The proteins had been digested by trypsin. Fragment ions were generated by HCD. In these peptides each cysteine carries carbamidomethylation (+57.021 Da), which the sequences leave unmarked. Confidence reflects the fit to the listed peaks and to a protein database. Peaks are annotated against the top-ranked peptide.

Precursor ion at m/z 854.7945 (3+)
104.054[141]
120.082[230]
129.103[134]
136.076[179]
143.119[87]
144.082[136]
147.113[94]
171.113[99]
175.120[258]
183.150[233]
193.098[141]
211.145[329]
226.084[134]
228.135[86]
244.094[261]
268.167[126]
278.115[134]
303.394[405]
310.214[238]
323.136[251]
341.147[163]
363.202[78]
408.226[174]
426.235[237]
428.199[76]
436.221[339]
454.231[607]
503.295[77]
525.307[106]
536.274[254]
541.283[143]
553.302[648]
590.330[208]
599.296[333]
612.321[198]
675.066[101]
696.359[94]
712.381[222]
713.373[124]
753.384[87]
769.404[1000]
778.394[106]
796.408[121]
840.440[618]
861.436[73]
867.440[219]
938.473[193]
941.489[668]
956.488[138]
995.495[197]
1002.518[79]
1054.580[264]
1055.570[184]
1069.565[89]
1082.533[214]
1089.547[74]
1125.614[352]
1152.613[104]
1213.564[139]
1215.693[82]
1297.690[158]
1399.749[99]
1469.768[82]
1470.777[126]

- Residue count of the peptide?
  Residue count: 24.

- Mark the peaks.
  769.404 (y6); 941.489 (y8); 553.302 (b5); 840.440 (y7); 454.231 (b4); 1125.614 (y10); 436.221 (b4-H2O); 599.296 (y4); 211.145 (internal PL); 1054.580 (y9); 244.094 (b2); 175.120 (y1); 536.274 (b5-NH3); 323.136 (b3-H2O); 310.214 (internal PLV); 426.235 (a4); 183.150 (internal PL-CO); 120.082 (immonium F); 712.381 (y5); 612.321 (internal PLGCLA); 136.076 (immonium Y); 341.147 (b3); 1297.690 (y12); 541.283 (internal PLGCL); 226.084 (b2-H2O); 278.115 (internal YN); 268.167 (internal PLG); 525.307 (a5); 171.113 (internal LG); 143.119 (internal LG-CO); 428.199 (internal PLGC)

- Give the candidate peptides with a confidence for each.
  ENPLVPLGCLATTAALTAGLYNFR (good, 90%)

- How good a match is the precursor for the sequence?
  Taking 854.7843 as the calculated m/z, the error equals +11.9 ppm.